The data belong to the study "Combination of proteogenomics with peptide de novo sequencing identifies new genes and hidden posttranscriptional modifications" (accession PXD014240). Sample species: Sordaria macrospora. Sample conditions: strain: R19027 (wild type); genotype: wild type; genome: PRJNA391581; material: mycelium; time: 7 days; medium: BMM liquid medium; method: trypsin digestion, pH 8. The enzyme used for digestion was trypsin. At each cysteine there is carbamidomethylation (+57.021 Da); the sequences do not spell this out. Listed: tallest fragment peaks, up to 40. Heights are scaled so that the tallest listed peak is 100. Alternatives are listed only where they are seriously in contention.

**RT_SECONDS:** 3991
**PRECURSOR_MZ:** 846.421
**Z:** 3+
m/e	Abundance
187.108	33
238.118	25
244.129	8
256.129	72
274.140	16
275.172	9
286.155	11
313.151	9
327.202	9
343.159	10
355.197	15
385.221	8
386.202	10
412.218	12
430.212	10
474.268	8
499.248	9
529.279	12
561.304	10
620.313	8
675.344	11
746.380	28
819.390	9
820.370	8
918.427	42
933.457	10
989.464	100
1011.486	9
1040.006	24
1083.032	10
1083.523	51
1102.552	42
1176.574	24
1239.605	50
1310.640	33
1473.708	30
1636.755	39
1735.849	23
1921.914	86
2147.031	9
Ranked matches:
  VSSVSGVWVYYAHIAGDANSAQQK	99%
Molecular formula: C113H169N31O36 | Cleavages seen: 17 of 23 | Species: Sordaria macrospora | Stretches of unproven order: V1-S2, S5-V7, G16-D17, A21-Q22, Q23-K24
Fragment assignments:
187.108	b(2)
244.129	internal VSG
256.129	b(3)-H2O
274.140	b(3)
275.172	y(2)
286.155	internal VW
355.197	b(4)-H2O
385.221	y(3)-H2O
386.202	y(3)-NH3
430.212	internal SGVW
474.268	y(4)
499.248	b(6)-H2O
561.304	y(5)
620.313	y(12)++
675.344	y(6)
746.380	y(7)
918.427	y(9)
989.464	y(10)
1083.032	y(20)++
1102.552	y(11)
1239.605	y(12)
1310.640	y(13)
1473.708	y(14)
1636.755	y(15)
1735.849	y(16)
1921.914	y(17)
2147.031	y(20)-H2O